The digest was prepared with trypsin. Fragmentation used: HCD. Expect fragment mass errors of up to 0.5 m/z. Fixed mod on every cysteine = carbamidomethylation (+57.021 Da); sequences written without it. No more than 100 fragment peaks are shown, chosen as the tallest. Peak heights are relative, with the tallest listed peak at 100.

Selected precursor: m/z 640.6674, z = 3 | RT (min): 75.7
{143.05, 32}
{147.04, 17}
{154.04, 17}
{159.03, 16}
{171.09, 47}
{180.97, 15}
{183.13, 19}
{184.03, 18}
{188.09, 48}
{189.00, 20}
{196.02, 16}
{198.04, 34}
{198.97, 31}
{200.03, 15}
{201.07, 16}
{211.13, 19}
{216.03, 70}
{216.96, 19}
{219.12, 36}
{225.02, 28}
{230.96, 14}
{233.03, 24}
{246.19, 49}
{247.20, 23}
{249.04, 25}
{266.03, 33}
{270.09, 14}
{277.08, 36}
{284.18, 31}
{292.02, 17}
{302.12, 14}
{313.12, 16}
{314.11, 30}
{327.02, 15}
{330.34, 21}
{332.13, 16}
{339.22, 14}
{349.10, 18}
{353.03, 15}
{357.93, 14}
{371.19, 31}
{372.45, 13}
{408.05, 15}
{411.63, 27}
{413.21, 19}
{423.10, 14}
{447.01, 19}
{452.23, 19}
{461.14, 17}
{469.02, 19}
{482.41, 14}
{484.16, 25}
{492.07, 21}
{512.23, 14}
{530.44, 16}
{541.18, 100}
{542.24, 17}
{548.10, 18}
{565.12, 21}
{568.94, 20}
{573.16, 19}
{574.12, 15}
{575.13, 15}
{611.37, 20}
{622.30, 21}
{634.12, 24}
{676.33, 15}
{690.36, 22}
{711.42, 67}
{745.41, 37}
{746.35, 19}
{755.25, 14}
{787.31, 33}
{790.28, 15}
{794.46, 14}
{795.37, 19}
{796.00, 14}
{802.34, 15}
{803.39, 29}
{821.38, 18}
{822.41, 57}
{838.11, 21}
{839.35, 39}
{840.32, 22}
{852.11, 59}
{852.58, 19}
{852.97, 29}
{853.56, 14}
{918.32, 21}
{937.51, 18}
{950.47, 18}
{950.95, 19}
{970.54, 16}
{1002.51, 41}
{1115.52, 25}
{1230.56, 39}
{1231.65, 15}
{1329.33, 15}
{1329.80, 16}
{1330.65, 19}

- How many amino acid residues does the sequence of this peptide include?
  The peptide has 17 residues.

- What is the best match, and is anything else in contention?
  NTEFVVDLYQAVGLSHK
Est. probability: 99%
Other candidates: n/a

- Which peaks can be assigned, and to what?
  147.04 (y1+), 284.18 (y2+), 371.19 (y3+), 484.16 (y4+), 711.42 (y7+), 839.35 (y8+), 1002.51 (y9+), 1115.52 (y10+), 1230.56 (y11+), 1329.80 (y12+), 216.03 (b2+), 492.07 (b4+), 918.32 (b8+), 266.03 (y2-H2O+), 622.30 (y6-H2O+), 198.04 (b2-H2O+), 787.31 (b7-H2O+), 188.09 (a2+), 541.18 (y5+ or b9++), 690.36 (b6+ or b12++), 840.32 (y8+ 13C), 1231.65 (y11+ 13C)

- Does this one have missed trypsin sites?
  Missed sites: 0.

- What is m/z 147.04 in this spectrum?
  The peak at m/z 147.04 is y1+: the last residue (K), charge 1+.